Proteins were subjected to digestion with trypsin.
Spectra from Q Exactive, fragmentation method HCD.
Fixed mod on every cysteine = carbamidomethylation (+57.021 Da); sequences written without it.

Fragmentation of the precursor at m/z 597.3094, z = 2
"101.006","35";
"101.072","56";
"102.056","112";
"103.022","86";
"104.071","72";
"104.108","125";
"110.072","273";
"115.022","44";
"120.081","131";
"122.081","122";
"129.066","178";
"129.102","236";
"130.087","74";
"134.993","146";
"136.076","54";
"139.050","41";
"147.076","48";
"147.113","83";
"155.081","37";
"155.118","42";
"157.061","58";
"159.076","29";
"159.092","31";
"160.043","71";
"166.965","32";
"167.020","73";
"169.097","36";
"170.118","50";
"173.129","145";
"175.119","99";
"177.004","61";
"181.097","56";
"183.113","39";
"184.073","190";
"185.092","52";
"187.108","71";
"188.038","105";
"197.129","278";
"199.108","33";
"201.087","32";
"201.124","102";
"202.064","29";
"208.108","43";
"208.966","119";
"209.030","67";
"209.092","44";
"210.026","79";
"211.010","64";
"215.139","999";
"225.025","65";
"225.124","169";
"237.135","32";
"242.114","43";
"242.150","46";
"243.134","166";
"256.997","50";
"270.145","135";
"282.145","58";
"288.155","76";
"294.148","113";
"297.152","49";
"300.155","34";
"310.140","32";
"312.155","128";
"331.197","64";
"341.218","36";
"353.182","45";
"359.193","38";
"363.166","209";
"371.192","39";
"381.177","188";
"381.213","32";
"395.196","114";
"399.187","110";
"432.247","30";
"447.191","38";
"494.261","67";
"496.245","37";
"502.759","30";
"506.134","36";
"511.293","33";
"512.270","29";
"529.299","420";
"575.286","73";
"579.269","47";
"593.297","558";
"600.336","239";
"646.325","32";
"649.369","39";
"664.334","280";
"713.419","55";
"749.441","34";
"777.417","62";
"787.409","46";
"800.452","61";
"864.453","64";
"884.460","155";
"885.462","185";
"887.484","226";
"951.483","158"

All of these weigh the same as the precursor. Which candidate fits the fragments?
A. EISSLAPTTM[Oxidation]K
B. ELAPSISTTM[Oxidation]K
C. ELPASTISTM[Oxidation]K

A

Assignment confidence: 99%
Fragment annotation:
* 147.113 = y1
* 294.148 = y2
* 395.196 = y3
* 496.245 = y4
* 593.297 = y5
* 297.152 = y5^2
* 664.334 = y6
* 777.417 = y7
* 864.453 = y8
* 951.483 = y9
* 243.134 = b2
* 129.102 = y1-H2O
* 130.087 = y1-NH3
* 331.197 = y3-CH4SO
* 432.247 = y4-CH4SO
* 529.299 = y5-CH4SO
* 575.286 = y5-H2O
* 600.336 = y6-CH4SO
* 646.325 = y6-H2O
* 713.419 = y7-CH4SO
* 800.452 = y8-CH4SO
* 887.484 = y9-CH4SO
* 225.124 = b2-H2O
* 312.155 = b3-H2O
* 399.187 = b4-H2O
* 512.270 = b5-H2O
* 102.056 = a1
* 215.139 = a2
* 270.145 = int. APT
* 282.145 = int. PTT-H2O
* 288.155 = int. ISS
* 300.155 = int. PTT
* 359.193 = int. SSLA
* 371.192 = int. APTT
* 447.191 = int. PTTM[Oxidation]